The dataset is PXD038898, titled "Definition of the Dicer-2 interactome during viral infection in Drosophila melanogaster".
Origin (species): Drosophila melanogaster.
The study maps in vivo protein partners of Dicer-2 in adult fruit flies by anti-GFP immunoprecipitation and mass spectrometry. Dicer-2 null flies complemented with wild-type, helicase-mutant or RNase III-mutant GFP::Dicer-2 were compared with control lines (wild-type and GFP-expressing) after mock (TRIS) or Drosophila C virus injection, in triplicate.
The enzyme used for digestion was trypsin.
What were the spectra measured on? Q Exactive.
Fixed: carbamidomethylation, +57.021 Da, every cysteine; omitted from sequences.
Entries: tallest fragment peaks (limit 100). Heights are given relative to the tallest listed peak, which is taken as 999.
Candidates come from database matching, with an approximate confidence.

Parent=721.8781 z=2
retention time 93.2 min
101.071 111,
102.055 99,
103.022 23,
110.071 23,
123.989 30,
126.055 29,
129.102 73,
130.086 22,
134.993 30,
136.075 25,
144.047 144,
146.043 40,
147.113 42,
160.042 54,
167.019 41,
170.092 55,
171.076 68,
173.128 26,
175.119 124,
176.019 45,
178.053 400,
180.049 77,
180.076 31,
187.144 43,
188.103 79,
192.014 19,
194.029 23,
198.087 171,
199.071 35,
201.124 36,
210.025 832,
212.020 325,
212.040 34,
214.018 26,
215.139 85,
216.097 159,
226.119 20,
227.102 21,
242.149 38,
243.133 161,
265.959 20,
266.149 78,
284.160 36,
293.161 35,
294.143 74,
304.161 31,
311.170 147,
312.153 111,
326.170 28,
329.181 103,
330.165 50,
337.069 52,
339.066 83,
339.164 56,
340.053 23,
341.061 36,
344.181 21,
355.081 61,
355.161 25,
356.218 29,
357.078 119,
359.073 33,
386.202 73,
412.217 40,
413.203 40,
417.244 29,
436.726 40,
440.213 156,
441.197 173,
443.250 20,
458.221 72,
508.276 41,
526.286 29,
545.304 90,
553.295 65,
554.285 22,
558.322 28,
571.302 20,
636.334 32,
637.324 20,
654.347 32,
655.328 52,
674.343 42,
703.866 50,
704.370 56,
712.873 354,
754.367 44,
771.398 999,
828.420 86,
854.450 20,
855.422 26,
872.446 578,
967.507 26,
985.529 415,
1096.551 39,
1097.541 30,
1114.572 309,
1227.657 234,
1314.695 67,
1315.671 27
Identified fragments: y1 = 175.119; y2 = 304.161; y3 = 417.244; y4 = 545.304; y5 = 674.343; y6 = 771.398; y6 2+ = 386.202; y7 = 872.446; y7 2+ = 436.726; y8 = 985.529; y9 = 1114.572; y10 = 1227.657; y11 = 1314.695; b2 = 216.097; b3 = 329.181; b4 = 458.221; b5 = 571.302; y6-NH3 = 754.367; y7-NH3 = 855.422; y9-H2O = 1096.551; y9-NH3 = 1097.541; b2-H2O = 198.087; b2-NH3 = 199.071; b3-H2O = 311.170; b3-NH3 = 312.153; b4-H2O = 440.213; b4-NH3 = 441.197; b5-H2O = 553.295; b5-NH3 = 554.285; b6-H2O = 654.347; b6-NH3 = 655.328; a1 = 101.071; a2 = 188.103; precursor-H2O 2+ = 712.873; int. SL-CO = 173.128; int. LT-CO = 187.144; int. SL = 201.124; int. LT = 215.139; int. PE = 227.102; int. QL = 242.149; int. LE = 243.133; int. ELT-H2O = 326.170; int. SLE = 330.165; int. ELT = 344.181; int. PEQ = 355.161; int. LEL = 356.218; int. SLEL = 443.250; imm E = 102.055
Peptide candidates:
  QSLELTPEQLER - 99%
Molecular formula: C61H103N17O23 | Bond coverage: 11 of 11 | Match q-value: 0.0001 | Order taken from the database: none